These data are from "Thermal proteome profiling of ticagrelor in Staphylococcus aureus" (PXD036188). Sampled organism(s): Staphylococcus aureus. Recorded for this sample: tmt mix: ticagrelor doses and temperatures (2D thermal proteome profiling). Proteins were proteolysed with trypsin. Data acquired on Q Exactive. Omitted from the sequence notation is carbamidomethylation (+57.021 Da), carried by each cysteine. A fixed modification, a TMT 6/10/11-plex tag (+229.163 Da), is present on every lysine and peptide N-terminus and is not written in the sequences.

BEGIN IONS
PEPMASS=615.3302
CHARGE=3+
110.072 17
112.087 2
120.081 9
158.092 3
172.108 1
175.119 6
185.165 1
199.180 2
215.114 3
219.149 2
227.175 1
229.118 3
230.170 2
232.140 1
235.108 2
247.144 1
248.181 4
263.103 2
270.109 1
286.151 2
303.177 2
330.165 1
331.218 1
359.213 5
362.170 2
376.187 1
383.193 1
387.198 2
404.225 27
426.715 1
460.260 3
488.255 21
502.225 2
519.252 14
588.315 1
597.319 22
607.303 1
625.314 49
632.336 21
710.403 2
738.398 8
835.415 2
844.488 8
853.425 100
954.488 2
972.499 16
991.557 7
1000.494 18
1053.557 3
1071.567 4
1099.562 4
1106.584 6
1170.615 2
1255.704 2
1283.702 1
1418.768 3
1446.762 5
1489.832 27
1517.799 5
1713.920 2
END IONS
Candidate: EEHLDFVIIDTAGR
Confidence in the match: 0.99
Mods: only the fixed ones; Formula: C79[13C]4H131N20[15N]O26; Calculated monoisotopic mass: 1842.9679 Da; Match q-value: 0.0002; Order not fixed by the main ion series: none
Peak labels:
  110.072 imm. H
  112.087 imm. R-NH3
  120.081 imm. F
  158.092 y1-NH3
  175.119 y1
  199.180 int(II-CO)
  215.114 y2-NH3
  219.149 int(FV-CO)
  227.175 int(II)
  229.118 int(LD)
  230.170 cleaved tag
  232.140 y2
  235.108 int(DF-CO)
  247.144 int(FV)
  263.103 int(DF)
  286.151 y3-NH3
  303.177 y3
  330.165 int(IDT)
  331.218 a1
  359.213 b1
  362.170 int(DFV)
  376.187 int(LDF)
  387.198 y4-NH3
  404.225 y4
  460.260 a2
  488.255 b2
  502.225 y5-NH3
  519.252 y5
  597.319 a3
  607.303 b3-H2O
  625.314 b3
  632.336 y6
  710.403 a4
  738.398 b4
  835.415 b5-H2O
  844.488 y8
  853.425 b5
  972.499 a6
  991.557 y9
  1000.494 b6
  1071.567 a7
  1099.562 b7
  1106.584 y10